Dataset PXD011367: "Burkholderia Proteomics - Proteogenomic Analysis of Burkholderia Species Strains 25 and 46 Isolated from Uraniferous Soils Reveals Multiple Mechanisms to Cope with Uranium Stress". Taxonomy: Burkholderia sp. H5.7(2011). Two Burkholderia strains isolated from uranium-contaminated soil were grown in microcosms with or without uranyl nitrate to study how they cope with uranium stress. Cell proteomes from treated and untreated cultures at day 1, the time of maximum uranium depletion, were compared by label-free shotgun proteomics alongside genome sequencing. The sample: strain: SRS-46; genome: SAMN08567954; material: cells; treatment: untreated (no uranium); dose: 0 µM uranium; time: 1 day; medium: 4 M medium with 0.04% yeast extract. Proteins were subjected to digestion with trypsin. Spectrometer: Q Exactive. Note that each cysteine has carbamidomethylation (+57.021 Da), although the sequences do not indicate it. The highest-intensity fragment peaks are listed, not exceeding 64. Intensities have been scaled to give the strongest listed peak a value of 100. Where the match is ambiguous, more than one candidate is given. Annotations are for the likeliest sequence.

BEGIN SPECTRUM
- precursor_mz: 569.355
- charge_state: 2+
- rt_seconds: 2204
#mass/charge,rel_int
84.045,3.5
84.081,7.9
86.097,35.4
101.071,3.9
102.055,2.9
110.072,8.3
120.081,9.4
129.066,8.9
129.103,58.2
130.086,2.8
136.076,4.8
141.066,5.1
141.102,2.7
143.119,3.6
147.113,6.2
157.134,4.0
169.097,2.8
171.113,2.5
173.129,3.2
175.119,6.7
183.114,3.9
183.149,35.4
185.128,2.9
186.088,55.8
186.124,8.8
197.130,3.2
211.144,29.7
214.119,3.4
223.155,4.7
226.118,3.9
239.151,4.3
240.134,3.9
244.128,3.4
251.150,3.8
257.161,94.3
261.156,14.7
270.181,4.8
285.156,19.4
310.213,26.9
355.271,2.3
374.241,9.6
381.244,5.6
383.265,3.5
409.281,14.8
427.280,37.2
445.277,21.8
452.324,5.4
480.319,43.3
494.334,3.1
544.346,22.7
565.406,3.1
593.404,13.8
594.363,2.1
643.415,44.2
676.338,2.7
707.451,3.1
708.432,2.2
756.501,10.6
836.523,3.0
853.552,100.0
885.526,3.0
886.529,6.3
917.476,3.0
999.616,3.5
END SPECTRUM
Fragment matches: 147.113 y1+, 261.156 y2+, 374.241 y3+, 445.277 y4+, 544.346 y5+, 643.415 y6+, 756.501 y7+, 853.552 y8+, 427.280 y8++, 129.066 b2+, 186.088 b3+, 285.156 b4+, 594.363 b7+, 129.103 y1-H2O+, 130.086 y1-NH3+, 244.128 y2-NH3+, 836.523 y8-NH3+, 101.071 a2+, 257.161 a4+, 143.119 internal-VA-CO, 157.134 internal-AI-CO, 171.113 internal-VA, 183.149 internal-PI-CO, 185.128 internal-AI, 197.130 internal-VP, 211.144 internal-PI, 214.119 internal-GGV, 270.181 internal-VVA, 310.213 internal-VPI, 383.265 internal-IVVA, 409.281 internal-VPIV, 480.319 internal-PIVVA, 593.404 internal-PIVVAI, 84.081 imm(K-NH3), 86.097 imm(L/I)
Likeliest peptide: AGGVPIVVAINK - 99%
Share of listed intensity explained: 86%; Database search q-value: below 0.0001; Observed mass: 1136.695 Da